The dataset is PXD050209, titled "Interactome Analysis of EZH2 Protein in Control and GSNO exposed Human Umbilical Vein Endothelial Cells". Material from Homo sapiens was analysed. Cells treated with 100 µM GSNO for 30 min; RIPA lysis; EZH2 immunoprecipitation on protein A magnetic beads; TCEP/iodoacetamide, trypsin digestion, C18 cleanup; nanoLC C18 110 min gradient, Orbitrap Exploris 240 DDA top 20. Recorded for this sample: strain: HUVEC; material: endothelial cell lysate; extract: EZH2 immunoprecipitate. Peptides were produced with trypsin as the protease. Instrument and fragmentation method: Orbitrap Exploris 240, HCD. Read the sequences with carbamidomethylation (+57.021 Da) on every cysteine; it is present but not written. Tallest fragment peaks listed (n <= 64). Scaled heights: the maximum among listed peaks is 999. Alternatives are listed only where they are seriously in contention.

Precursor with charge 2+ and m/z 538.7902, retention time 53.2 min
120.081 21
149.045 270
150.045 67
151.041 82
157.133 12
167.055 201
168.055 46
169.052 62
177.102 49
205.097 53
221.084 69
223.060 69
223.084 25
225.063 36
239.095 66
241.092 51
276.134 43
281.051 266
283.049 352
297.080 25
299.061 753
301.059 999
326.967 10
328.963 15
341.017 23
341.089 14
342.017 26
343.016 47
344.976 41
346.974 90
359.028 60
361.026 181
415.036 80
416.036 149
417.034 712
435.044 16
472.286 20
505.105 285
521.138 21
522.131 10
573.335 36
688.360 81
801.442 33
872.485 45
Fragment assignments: 472.286 = y(4), 573.335 = y(5), 688.360 = y(6), 801.442 = y(7), 872.485 = y(8), 205.097 = b(2), 276.134 = b(3), 177.102 = a(2), 120.081 = Imm-F
Top hit: GFALDTPSLR
Match confidence: good
Modifications: none; Monoisotopic mass: 1075.5662 Da; Precursor mass error: -0.3 ppm; Intensity explained: 7%; Bonds covered: 5 of 9; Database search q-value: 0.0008; Protein's organism: Homo sapiens; Order not fixed by the main ion series: G1-F2, P7-R10